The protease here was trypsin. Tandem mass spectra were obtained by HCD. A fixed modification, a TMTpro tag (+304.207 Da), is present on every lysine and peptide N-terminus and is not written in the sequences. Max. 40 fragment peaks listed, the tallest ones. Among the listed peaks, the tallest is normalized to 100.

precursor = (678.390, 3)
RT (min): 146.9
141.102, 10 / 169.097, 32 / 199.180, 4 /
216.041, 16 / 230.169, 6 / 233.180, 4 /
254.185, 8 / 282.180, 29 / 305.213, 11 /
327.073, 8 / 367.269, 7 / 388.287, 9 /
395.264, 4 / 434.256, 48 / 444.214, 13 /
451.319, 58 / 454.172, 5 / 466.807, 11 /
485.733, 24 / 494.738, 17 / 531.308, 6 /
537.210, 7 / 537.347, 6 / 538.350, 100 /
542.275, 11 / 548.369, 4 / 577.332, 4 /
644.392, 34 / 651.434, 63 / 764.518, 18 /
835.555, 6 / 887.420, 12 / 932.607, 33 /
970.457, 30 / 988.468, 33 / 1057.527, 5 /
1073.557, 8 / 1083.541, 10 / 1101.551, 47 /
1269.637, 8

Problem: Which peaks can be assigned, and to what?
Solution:
y1 +K	451.319
y2 +S	538.350
y3 +I	651.434
y4 +I	764.518
y5 +A	835.555
y6 +P	932.607
y6^2	466.807
b1 +E	434.256
b2 +P	531.308
b3 +I	644.392
b4 +Y[Phospho]	887.420
b5 +T	988.468
b6 +L	1101.551
b8 +PA	1269.637
b5-H2O	970.457
b6-H2O	1083.541
a6	1073.557
PA-CO internal	141.102
PA internal	169.097
LPA internal	282.180
LPAI internal	395.264
PIY[Phospho] internal	454.172
imm Y(ph)	216.041
cleaved tag	305.213

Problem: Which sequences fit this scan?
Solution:
* EPIY[Phospho]TLPAIISK 99%

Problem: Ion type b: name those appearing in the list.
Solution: b1, b2, b3, b4, b5, b6 and b8.